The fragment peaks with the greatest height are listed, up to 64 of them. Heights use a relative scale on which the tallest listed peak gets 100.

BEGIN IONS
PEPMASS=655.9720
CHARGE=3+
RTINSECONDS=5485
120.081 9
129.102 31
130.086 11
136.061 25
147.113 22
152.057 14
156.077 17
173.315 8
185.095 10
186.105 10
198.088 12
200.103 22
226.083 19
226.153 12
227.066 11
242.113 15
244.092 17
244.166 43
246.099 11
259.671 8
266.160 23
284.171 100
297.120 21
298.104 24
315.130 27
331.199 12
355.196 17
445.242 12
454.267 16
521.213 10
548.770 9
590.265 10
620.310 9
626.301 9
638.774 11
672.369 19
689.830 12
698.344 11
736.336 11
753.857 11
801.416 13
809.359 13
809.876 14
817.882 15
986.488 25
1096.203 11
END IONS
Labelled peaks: 147.113 y1 | 244.166 y2 | 331.199 y3 | 445.242 y4 | 672.369 y6 | 801.416 y7 | 986.488 y9 | 626.301 y11 2+ | 698.344 y13 2+ | 244.092 b2 | 315.130 b3 | 129.102 y1-H2O | 130.086 y1-NH3 | 548.770 y10-H2O 2+ | 689.830 y13-NH3 2+ | 753.857 y14-NH3 2+ | 817.882 y15-NH3 2+ | 226.083 b2-H2O | 227.066 b2-NH3 | 297.120 b3-H2O | 298.104 b3-NH3 | 638.774 b12-H2O 2+ | 809.359 b15-H2O 2+ | 200.103 int(AQ)
Interpretation: QDAQQGSHQGQEVQNSPK (confidence 99%)
Modified residues: none
Chemical formula: C78H124N28O32
Error: +0.3 ppm
Bonds covered: 11 of 17
Observed mass: 1964.894 Da
Stretches of unproven order: Q1-D2, G6-S7, H8-Q9, G10-Q11, V13-Q14

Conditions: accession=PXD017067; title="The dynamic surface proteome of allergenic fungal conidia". Sample conditions: strain: CEA10; material: resting conidia. Enzymatic digestion was performed using trypsin. Mass spectrometer used: Q Exactive.